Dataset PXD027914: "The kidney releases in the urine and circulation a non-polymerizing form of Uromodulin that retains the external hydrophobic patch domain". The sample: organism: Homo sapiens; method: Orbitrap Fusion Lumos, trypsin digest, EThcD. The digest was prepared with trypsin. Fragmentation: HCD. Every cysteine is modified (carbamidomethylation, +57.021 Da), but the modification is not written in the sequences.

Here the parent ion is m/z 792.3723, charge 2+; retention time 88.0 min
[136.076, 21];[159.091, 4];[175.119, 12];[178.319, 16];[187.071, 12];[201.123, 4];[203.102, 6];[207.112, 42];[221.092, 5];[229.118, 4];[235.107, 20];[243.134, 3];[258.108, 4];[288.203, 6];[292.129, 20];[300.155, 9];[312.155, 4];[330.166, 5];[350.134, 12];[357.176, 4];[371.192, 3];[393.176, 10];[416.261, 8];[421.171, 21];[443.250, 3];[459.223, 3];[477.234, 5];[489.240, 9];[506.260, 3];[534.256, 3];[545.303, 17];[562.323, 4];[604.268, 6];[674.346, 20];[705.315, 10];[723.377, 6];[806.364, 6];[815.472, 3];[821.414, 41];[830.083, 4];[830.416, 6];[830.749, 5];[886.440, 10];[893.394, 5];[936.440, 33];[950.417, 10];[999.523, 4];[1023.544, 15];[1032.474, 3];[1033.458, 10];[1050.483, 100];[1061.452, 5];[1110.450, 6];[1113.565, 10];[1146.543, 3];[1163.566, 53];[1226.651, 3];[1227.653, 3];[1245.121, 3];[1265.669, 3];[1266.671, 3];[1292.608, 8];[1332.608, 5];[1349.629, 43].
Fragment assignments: 136.076: immonium Y | 175.119: y1 | 187.071: internal GE | 207.112: a2 | 221.092: internal YG | 235.107: b2 | 243.134: internal EI | 258.108: internal EQ | 288.203: y2 | 292.129: b3 | 300.155: internal GEI | 350.134: internal YGE | 357.176: internal EIN | 371.192: internal EQL | 393.176: a4 | 416.261: y3 | 421.171: b4 | 506.260: a5 | 534.256: b5 | 545.303: y4 | 674.346: y5 | 821.414: y6 | 936.440: y7 | 1032.474: y8-H2O | 1033.458: y8-NH3 | 1050.483: y8 | 1146.543: y9-NH3 | 1163.566: y9 | 1292.608: y10 | 1332.608: y11-NH3 | 1349.629: y11
Peptide call: AYGEINDFEEQLR
Reliability: 0.99
Runners-up: n/a
Precursor mass error: +2.3 ppm | Share of listed intensity explained: 74% | Cleavages seen: 11 of 12 | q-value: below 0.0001 | Precursor neutral mass: 1582.730 Da | Order not shown by the fragments: A1-Y2